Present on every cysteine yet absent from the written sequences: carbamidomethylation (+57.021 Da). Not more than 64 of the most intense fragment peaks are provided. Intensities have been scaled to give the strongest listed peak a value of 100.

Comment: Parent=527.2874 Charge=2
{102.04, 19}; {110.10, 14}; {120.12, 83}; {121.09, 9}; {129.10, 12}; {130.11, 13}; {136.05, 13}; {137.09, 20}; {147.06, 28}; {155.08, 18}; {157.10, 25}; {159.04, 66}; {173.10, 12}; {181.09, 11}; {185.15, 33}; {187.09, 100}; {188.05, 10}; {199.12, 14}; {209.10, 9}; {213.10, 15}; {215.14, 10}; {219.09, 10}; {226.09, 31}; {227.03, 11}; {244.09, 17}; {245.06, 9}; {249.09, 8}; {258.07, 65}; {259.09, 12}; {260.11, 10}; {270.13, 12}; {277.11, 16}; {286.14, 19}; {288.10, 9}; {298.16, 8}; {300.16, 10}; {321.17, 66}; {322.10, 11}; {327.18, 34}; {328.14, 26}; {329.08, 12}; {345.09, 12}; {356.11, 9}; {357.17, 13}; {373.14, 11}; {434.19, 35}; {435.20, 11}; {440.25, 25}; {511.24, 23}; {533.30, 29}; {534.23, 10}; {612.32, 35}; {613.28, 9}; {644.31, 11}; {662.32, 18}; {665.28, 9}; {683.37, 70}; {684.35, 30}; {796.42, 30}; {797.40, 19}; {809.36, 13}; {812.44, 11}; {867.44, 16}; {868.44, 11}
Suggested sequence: DAALATALGDK(+8)
Certainty: near certain, 99%
Modified residues: a heavy SILAC label on K11 | Formula: C38[13C]6H76N10[15N]2O17 | Theoretical neutral mass: 1052.5593 Da | Error: +0.9 ppm | Taxon: Homo sapiens | Precursor neutral mass: 1052.560 Da
Peaks accounted for:
ion	m/z
b2	187.09
y7	683.37
a2	159.04
b3	258.07
y9^2	434.19
y6	612.32
y3	327.18
y8	796.42
y7 13C	684.35
y4	440.25
y5	511.24
y1-H2O	137.09
y8 13C	797.40
y1	155.08
y9	867.44
y2	270.13
y9 13C	868.44
y6 13C	613.28

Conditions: Sample species: Homo sapiens. Recorded on Orbitrap Fusion. Fragment m/z values are accurate only to about 0.5.